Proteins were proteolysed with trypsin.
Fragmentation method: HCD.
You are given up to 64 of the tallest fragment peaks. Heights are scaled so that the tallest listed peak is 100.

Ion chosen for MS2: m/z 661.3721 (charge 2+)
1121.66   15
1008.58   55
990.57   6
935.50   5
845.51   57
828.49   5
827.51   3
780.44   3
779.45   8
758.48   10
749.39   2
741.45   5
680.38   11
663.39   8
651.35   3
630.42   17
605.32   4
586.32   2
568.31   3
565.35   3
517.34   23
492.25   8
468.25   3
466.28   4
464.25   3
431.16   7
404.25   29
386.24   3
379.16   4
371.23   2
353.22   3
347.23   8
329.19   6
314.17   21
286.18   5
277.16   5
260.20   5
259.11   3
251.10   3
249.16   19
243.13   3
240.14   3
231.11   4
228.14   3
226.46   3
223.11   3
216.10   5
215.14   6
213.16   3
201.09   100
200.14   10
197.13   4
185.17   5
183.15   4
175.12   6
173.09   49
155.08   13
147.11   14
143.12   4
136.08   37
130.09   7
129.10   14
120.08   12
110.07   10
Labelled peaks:
129.10  y1-H2O
130.09  y1-NH3
136.08  imm. Y
147.11  y1
173.09  a2
201.09  b2
215.14  int EI-CO
216.10  int SQ
223.11  int YS-CO
243.13  int EI
249.16  int IY-CO
251.10  int YS
260.20  y2
277.16  int IY
286.18  a3
314.17  b3
329.19  int SQL
347.23  y3
371.23  y7-NH3++
379.16  int YSQ
386.24  y4-H2O
404.25  y4
492.25  int IYSQ
517.34  y5
630.42  y6
741.45  y7-NH3
758.48  y7
827.51  y8-H2O
828.49  y8-NH3
845.51  y8
990.57  y9-H2O
1008.58  y9
1121.66  y10
What it could be: {"AEIYSQLLGSLK": "99%"}
Intensity explained: 78%
Neutral mass: 1320.730 Da
Order not shown by the fragments: A1-E2